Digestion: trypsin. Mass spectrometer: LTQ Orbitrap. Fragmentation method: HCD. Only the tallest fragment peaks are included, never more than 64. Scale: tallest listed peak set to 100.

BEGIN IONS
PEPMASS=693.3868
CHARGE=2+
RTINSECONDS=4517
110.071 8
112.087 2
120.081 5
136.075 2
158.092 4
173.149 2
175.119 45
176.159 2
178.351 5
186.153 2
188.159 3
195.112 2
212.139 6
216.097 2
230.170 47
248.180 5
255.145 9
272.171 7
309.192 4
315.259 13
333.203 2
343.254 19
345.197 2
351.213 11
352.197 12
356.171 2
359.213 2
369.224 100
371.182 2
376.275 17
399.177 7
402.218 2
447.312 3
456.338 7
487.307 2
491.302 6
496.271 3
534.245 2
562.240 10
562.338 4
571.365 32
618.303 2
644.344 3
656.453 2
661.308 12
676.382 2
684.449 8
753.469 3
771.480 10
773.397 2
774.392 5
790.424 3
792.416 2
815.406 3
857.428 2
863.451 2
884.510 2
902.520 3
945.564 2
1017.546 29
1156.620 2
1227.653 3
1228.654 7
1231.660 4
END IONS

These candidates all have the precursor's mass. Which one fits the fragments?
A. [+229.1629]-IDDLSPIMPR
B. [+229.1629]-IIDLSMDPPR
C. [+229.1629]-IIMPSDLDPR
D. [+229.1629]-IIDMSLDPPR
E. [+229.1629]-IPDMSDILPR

Choose B, [+229.1629]-IIDLSMDPPR.

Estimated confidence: secure, 99%
Assigned peaks: Imm-R-NH3 (112.087), y1-NH3+ (158.092), y1+ (175.119), int PP (195.112), intact tag (230.170), y2-NH3+ (255.145), y2+ (272.171), a1+ (315.259), b1+ (343.254), y3-H2O+ (351.213), y3-NH3+ (352.197), y3+ (369.224), b2+ (456.338), b3+ (571.365), a4+ (656.453), b4+ (684.449), b5-H2O+ (753.469), b5+ (771.480), y7+ (815.406), b6-H2O+ (884.510), b6+ (902.520), b7+ (1017.546)